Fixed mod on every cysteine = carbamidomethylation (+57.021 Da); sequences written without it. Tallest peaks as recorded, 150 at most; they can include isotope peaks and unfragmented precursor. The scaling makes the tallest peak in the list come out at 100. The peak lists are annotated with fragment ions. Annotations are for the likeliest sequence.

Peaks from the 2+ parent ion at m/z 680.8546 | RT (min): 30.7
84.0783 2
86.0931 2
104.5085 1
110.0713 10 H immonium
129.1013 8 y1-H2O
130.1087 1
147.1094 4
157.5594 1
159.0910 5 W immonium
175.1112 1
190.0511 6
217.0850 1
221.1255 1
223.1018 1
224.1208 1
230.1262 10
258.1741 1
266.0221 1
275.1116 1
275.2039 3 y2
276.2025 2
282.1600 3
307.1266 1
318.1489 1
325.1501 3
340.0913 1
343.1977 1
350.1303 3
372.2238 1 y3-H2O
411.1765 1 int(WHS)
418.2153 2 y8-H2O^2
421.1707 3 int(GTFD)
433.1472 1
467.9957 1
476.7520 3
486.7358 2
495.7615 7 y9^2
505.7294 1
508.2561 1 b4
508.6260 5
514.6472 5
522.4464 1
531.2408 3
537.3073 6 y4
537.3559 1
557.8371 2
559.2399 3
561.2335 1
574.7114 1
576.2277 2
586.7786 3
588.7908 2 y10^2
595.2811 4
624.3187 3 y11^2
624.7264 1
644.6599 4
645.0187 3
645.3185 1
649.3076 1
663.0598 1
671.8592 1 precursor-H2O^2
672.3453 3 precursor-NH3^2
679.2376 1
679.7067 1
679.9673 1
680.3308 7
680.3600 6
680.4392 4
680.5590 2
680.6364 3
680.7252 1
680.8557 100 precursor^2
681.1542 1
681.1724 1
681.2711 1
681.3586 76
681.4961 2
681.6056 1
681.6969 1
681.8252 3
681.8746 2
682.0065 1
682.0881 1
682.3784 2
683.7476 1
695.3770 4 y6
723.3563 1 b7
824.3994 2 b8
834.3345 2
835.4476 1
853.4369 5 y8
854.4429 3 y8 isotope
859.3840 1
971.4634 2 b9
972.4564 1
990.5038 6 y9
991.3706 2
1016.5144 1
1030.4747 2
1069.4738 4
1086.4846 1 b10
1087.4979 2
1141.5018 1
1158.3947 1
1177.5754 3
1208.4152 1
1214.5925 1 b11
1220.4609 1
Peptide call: LAWHSAGTFDKK, near certain
Calculated monoisotopic mass: 1359.6935 Da
Error: +0.8 ppm
Explained intensity: 43%
Cleavages seen: 10 of 11
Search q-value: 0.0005
Measured neutral mass: 1359.695 Da
Stretches of unproven order: S5-A6

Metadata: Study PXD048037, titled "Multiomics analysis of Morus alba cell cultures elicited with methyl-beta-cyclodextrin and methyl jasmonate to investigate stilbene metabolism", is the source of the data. Sample species: Morus alba. The sample: material: suspension culture cells; extract: total protein, phenol extraction, tryptic digest; treatment: control (unelicited); time: 72 h. The enzyme used for digestion was trypsin. Instrument = 6550 iFunnel Q-TOF LC/MS; fragmentation = CID.